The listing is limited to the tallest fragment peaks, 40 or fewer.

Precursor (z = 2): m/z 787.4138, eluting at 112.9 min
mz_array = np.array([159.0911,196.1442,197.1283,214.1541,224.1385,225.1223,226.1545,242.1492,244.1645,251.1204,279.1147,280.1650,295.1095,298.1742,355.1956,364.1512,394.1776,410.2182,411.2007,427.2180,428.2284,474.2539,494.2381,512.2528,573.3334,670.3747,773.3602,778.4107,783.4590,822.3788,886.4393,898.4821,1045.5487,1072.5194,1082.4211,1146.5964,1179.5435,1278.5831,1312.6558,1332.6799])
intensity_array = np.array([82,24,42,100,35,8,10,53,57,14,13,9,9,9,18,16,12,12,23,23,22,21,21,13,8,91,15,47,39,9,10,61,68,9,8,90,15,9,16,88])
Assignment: QLWTFDLPVTEPK [confident, 99%]
Modified residues: none
Calculated mass: 1572.8188 Da
Bond coverage: 8 of 12
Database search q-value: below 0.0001
Protein: Intercellular adhesion molecule 1 (ICAM1, Q9ERF7)
Precursor neutral mass: 1572.813 Da
Ions assigned: 159.09: imm(W), 197.13: int. PV, 214.15: a2, 224.14: b2-H2O, 225.12: b2-NH3, 226.15: y2-H2O, 242.15: b2, 244.16: y2, 280.17: int. PVT-H2O, 298.17: int. PVT, 355.20: y3-H2O, 364.15: int. TFD, 410.22: b3-H2O, 411.20: b3-NH3, 427.22: int. PVTE, 428.23: b3, 474.25: y4, 512.25: b4-NH3, 670.37: y6, 773.36: b6-H2O, 778.41: p-H2O++, 783.46: y7, 886.44: b7-H2O, 898.48: y8, 1045.55: y9, 1146.60: y10, 1312.66: b11-H2O, 1332.68: y11

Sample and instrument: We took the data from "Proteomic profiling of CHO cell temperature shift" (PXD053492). The sample originates from Cricetulus griseus. Experimental condition: strain: CHO-K1 (monoclonal antibody producing); material: cells; medium: SFM-II; treatment: temperature shift to 31 °C. Cleaved with trypsin. The instrument in this experiment was Orbitrap Eclipse; ions were fragmented by HCD.